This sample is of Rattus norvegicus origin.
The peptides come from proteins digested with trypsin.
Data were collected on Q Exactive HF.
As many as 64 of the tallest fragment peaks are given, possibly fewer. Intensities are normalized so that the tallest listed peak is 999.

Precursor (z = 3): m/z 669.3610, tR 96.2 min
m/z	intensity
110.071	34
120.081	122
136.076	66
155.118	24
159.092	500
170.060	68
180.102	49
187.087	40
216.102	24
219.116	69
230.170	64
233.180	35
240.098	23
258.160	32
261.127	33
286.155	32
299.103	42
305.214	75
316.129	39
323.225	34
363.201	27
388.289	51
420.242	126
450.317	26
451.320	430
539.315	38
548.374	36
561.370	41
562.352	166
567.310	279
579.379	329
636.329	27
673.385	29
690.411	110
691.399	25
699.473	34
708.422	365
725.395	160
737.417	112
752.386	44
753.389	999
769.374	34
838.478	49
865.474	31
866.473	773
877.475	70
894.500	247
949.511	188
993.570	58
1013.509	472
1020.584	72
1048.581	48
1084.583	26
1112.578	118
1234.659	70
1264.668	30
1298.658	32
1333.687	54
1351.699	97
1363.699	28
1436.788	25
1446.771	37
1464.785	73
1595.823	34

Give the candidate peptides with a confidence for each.
(+304.21)-DFWLM(+15.99)VWEQK(+304.21)
Probability: 99%

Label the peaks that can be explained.
451.320 -> y1, 579.379 -> y2, 708.422 -> y3, 894.500 -> y4, 993.570 -> y5, 420.242 -> b1, 567.310 -> b2, 753.389 -> b3, 866.473 -> b4, 1013.509 -> b5, 1112.578 -> b6, 1298.658 -> b7, 561.370 -> y2-H2O, 562.352 -> y2-NH3, 690.411 -> y3-H2O, 691.399 -> y3-NH3, 877.475 -> y4-NH3, 949.511 -> b5-CH4SO, 1048.581 -> b6-CH4SO, 1234.659 -> b7-CH4SO, 1363.699 -> b8-CH4SO, 539.315 -> a2, 725.395 -> a3, 838.478 -> a4, 1084.583 -> a6, 258.160 -> VW-CO internal, 261.127 -> LM(+15.99) internal, 286.155 -> VW internal, 316.129 -> WE internal, 120.081 -> Imm-F, 159.092 -> Imm-W, 305.214 -> intact tag

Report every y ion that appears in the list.
y1, y2, y3, y4 and y5.

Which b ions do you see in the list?
b1, b2, b3, b4, b5, b6 and b7.

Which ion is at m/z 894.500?
For m/z 894.500, the assignment is y4: the last 4 residues (WEQK), charge 1+.

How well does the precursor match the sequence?
Taking 669.3616 as the calculated m/z, the error equals -0.8 ppm.